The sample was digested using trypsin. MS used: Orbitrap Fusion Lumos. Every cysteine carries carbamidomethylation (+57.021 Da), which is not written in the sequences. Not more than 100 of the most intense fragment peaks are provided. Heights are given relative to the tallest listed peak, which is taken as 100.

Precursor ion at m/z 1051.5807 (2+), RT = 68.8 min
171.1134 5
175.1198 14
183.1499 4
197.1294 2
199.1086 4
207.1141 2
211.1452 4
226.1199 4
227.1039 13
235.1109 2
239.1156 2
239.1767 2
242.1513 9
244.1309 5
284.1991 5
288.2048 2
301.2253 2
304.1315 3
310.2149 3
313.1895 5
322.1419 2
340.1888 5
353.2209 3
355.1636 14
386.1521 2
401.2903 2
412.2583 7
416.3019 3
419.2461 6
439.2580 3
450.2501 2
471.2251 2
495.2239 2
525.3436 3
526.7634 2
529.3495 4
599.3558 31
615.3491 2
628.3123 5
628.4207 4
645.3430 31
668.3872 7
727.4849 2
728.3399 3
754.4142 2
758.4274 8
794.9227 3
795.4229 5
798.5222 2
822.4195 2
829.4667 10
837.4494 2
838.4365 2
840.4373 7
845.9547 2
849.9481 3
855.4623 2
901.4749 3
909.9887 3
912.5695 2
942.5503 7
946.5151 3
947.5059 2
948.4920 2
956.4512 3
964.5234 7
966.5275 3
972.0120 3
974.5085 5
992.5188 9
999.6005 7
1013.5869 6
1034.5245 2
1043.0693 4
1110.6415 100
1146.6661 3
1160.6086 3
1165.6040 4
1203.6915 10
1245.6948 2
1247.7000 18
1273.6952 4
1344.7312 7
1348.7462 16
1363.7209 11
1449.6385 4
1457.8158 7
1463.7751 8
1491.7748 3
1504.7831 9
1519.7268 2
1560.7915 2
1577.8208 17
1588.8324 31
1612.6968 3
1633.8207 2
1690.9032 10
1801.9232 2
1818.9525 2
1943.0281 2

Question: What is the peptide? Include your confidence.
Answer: VAIQLNDTHPALAIPELMR
Match probability: 0.99

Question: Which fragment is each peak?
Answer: {"y1": 175.12, "y3": 419.25, "y5": 645.34, "y6": 758.43, "y7": 829.47, "y8": 942.55, "y9": 1013.59, "y10": 1110.64, "y11": 1247.70, "y12": 1348.75, "y13": 1463.78, "y14": 1577.82, "y15": 1690.90, "y15++": 845.95, "y16": 1818.95, "y16++": 909.99, "y17++": 966.53, "b2": 171.11, "b3": 284.20, "b4": 412.26, "b5": 525.34, "b7": 754.41, "b8": 855.46, "b9": 992.52, "b11": 1160.61, "b12": 1273.70, "b13": 1344.73, "b14": 1457.82, "b18++": 964.52, "y5-NH3": 628.31, "y11-H2O++": 615.35, "y14-NH3": 1560.79, "y16-NH3": 1801.92, "y16-NH3++": 901.47, "b8-H2O": 837.45, "b8-NH3": 838.44, "b9-H2O": 974.51, "a12": 1245.69, "precursor-NH3++": 1043.07, "int(IP-CO)": 183.15, "int(PE-CO)": 199.11, "int(IP)": 211.15, "int(PE)": 227.10, "int(TH)": 239.12, "int(IQ)": 242.15, "int(AIQ)": 313.19, "int(IPE)": 340.19, "int(PALA)": 353.22, "int(QLND)": 471.23}

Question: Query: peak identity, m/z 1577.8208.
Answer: The signal at m/z 1577.8208 is annotated y14: the last 14 residues (NDTHPALAIPELMR), charge 1+.

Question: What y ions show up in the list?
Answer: y1, y3, y5, y6, y7, y8, y9, y10, y11, y12, y13, y14, y15, y16 and y17.

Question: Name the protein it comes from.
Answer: Alpha-1,4 glucan phosphorylase (PYGL, A0A6J2B8B8), residues 334 to 352; number of other genes with the same peptide: 1.